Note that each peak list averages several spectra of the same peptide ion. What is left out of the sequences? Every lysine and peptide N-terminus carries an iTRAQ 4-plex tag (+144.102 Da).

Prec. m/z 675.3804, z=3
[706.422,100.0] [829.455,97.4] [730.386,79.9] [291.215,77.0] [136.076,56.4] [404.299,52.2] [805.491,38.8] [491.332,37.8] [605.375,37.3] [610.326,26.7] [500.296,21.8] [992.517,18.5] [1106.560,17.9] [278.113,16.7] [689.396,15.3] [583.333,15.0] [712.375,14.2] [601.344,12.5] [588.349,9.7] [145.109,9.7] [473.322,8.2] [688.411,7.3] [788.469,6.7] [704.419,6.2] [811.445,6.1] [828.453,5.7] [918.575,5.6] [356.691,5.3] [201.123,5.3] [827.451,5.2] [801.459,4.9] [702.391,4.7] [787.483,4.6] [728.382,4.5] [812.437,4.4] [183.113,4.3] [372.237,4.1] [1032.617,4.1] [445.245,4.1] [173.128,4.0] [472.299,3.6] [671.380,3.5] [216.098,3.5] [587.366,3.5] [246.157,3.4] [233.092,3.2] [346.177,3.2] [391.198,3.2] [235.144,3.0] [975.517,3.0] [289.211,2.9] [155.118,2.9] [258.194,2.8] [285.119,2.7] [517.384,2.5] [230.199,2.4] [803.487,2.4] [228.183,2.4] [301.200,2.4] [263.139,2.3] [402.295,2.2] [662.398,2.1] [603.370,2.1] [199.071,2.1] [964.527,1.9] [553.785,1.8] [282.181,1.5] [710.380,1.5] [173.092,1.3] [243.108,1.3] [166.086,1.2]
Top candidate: INQTEVYNLVTNSLK (confident, 99%)
PTMs: only the fixed ones | Monoisotopic mass: 2023.1193 Da | Cleavages seen: 14 of 14
Ion assignments: 136.076 is Y immonium, 145.109 is whole tag, 173.128 is int. VT-CO, 183.113 is int. VT-H2O, 201.123 is int. VT, 216.098 is int. TN, 230.199 is a(1), 235.144 is int. VY-CO, 243.108 is int. NQ, 258.194 is b(1), 263.139 is int. VY, 278.113 is int. YN, 291.215 is y(1), 372.237 is b(2), 391.198 is int. YNL, 404.299 is y(2), 472.299 is a(3), 473.322 is y(3)-H2O, 491.332 is y(3), 500.296 is b(3), 583.333 is b(4)-H2O, 587.366 is y(4)-H2O, 588.349 is y(4)-NH3, 601.344 is b(4), 605.375 is y(4), 688.411 is y(5)-H2O, 689.396 is y(5)-NH3, 702.391 is a(5), 706.422 is y(5), 730.386 is b(5), 787.483 is y(6)-H2O, 788.469 is y(6)-NH3, 801.459 is a(6), 805.491 is y(6), 811.445 is b(6)-H2O, 812.437 is b(6)-H2O isotope, 829.455 is b(6), 918.575 is y(7), 964.527 is a(7), 992.517 is b(7), 1032.617 is y(8), 1106.560 is b(8)

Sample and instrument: In terms of species, the sample is from Plasmodium falciparum. Dissociation method: HCD.